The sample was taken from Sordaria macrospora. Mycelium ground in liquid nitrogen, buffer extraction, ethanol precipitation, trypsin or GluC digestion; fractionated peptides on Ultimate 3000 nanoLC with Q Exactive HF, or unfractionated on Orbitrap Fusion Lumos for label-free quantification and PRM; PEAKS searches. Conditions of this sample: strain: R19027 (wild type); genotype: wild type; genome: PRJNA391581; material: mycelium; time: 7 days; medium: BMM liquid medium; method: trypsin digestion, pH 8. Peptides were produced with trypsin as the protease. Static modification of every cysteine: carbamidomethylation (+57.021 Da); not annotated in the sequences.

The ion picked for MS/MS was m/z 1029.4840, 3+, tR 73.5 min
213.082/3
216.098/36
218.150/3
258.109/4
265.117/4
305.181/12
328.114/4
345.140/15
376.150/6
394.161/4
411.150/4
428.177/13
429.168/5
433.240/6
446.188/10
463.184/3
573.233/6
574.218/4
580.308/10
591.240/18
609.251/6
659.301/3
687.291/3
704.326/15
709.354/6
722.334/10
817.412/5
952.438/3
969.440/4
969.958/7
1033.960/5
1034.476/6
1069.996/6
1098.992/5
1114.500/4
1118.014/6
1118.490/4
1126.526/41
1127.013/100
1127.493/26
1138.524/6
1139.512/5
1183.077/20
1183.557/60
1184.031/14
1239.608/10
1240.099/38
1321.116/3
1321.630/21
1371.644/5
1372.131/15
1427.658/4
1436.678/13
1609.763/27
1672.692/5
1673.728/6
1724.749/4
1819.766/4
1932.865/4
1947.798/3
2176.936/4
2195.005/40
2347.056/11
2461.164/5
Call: SQETYLLGGAENVDSLRDWNEEFQSAK
Confidence in the match: secure
Modified residues: none
Precursor mass error: +1.2 ppm
Explained intensity: 46%
Cleavages seen: 17 of 26
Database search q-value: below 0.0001
Organism: Sordaria macrospora
Measured neutral mass: 3085.430 Da
Peak identities:
- 216.098: b2
- 218.150: y2
- 258.109: internal QE
- 265.117: internal TY
- 305.181: y3
- 328.114: b3-NH3
- 345.140: b3
- 376.150: internal ETY-H2O
- 394.161: internal ETY
- 428.177: b4-H2O
- 429.168: b4-NH3
- 433.240: y4
- 446.188: b4
- 580.308: y5
- 591.240: b5-H2O
- 609.251: b5
- 704.326: b6-H2O
- 709.354: y6
- 722.334: b6
- 817.412: b7-H2O
- 952.438: y8
- 969.440: y16++
- 1033.960: y17++
- 1118.014: y20-NH3++
- 1126.526: y20++
- 1138.524: y9
- 1239.608: y22++
- 1321.116: y23++
- 1371.644: y24++
- 1427.658: y25-NH3++
- 1609.763: y13
- 2195.005: y19
- 2461.164: y22-NH3